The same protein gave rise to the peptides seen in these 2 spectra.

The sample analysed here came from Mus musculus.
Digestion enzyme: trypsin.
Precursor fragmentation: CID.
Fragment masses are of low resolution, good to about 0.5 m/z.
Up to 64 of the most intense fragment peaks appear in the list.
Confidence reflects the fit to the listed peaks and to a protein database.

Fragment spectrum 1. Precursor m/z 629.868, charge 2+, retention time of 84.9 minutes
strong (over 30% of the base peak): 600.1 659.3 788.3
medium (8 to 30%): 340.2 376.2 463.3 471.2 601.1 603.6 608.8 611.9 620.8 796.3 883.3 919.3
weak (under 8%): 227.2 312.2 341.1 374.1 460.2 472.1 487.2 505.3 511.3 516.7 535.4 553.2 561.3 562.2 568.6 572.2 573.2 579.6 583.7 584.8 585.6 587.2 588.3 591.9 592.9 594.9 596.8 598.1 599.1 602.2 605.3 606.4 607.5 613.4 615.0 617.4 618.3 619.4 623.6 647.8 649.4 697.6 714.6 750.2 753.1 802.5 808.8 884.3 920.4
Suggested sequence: (ac)-ALIMEPVSK(tmt)
Posterior probability: 99%
Peak assignments: 376.2 [y1 +K(tmt)]; 463.3 [y2 +S]; 562.2 [y3 +V]; 659.3 [y4 +P]; 788.3 [y5 +E]; 919.3 [y6 +M]; 516.7 [y7²⁺ +I]; 573.2 [y8²⁺ +L]; 227.2 [b2 +(ac)-AL]; 340.2 [b3 +I]; 471.2 [b4 +M]; 600.1 [b5 +E]; 796.3 [b7 +PV]; 883.3 [b8 +S]; 312.2 [a3]; 620.8 [p-H2O²⁺]; 472.1 [b4 iso1]; 601.1 [b5 iso1]; 884.3 [b8 iso1]; 920.4 [y6 iso1]

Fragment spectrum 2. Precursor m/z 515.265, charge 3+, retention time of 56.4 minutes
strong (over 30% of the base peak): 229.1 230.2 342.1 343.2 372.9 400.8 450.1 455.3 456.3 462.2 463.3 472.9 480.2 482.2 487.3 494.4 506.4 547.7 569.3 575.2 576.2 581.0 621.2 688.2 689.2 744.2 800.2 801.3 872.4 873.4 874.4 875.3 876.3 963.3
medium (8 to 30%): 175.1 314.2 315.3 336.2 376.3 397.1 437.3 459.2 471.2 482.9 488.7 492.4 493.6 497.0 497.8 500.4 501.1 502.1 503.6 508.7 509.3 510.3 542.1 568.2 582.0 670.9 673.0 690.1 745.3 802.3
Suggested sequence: (tmt)-IAQEEYMFQR
Posterior probability: 99%
Peak assignments: 175.1 [y1 +R]; 450.1 [y3 +FQ]; 581.0 [y4 +M]; 744.2 [y5 +Y]; 372.9 [y5²⁺]; 873.4 [y6 +E]; 437.3 [y6²⁺]; 343.2 [b1 +(tmt)-I]; 542.1 [b3 +AQ]; 800.2 [b5 +EE]; 400.8 [b5²⁺]; 963.3 [b6 +Y]; 482.2 [b6²⁺]; 547.7 [b7²⁺ +M]; 621.2 [b8²⁺ +F]; 509.3 [p-H2O³⁺]; 582.0 [y4 iso1]; 745.3 [y5 iso1]

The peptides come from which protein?
Connector enhancer of kinase suppressor of ras 2 (Cnksr2, Q80YA9).

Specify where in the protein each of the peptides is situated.
ALIMEPVSK (2-10), IAQEEYMFQR (477-486).

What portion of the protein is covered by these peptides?
In residues: 19 of 1032, or 2%.